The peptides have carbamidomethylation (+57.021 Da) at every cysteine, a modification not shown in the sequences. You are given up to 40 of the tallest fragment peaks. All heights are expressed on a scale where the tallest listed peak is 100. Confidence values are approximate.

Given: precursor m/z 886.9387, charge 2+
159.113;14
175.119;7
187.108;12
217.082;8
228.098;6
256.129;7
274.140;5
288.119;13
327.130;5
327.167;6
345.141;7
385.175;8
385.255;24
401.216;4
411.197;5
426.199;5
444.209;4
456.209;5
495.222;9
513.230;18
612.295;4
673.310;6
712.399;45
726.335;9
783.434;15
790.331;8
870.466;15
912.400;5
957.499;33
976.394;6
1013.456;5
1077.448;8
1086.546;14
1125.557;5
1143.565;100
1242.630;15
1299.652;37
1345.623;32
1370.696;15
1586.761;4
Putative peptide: SVSEAGVGESSAPTEPIR
Estimated probability: 99%
Competing matches: none in contention
PTMs: none | Formula: C73H121N21O30 | Mass error: +2.3 ppm | Bonds covered: 13 of 17 | Measured neutral mass: 1771.863 Da | Stretches of unproven order: S1-V2, P13-E15, P16-I17
Peak assignments: y1 +R at 175.12, y3 +PI at 385.26, y6 +PTE at 712.40, y7 +A at 783.43, y8 +S at 870.47, y9 +S at 957.50, y10 +E at 1086.55, y11 +G at 1143.57, y12 +V at 1242.63, y13 +G at 1299.65, y14 +A at 1370.70, y16 +SE at 1586.76, b2 +SV at 187.11, b3 +S at 274.14, y11-H2O at 1125.56, b3-H2O at 256.13, b4-H2O at 385.18, b5-H2O at 456.21, b6-H2O at 513.23, b7-H2O at 612.30, a2 at 159.11, internal SE at 217.08, internal SEA at 288.12, internal SEAG at 345.14

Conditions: Taxonomy: Sus scrofa domesticus. Sample conditions: material: decellularized heart extracellular matrix hydrogel. The protease here was trypsin. Mass spectrometer Q Exactive HF, fragmentation HCD.